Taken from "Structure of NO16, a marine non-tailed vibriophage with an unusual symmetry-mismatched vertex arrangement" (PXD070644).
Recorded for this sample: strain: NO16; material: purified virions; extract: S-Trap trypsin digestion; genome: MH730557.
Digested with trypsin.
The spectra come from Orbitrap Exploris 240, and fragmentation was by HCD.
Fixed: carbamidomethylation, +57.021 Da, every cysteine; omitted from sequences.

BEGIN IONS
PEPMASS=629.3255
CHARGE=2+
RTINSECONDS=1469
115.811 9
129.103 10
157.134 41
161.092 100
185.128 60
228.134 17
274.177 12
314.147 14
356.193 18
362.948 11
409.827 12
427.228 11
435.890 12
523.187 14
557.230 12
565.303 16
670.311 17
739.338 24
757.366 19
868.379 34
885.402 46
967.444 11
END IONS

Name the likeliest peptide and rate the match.
INQANESAGVLAA
Confidence: 99%

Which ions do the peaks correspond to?
LA-CO internal = 157.134; y2 = 161.092; LA internal = 185.128; b2 = 228.134; y3 = 274.177; NQA internal = 314.147; b3 = 356.193; b4 = 427.228; b6 = 670.311; b7-H2O = 739.338; b9-NH3 = 868.379; b9 = 885.402; b10-NH3 = 967.444

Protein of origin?
Uncharacterized protein (EAY07_15825, A0AAW4ALV7, Vibrio anguillarum), residues 35 to 47; number of other genes with the same peptide: 2.

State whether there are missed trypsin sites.
None.

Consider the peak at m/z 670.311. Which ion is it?
Peak m/z 670.311 -> b6: the first 6 residues (INQANE), charge 1+.

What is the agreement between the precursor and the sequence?
A theoretical m/z of 629.3253 puts the error at +0.3 ppm.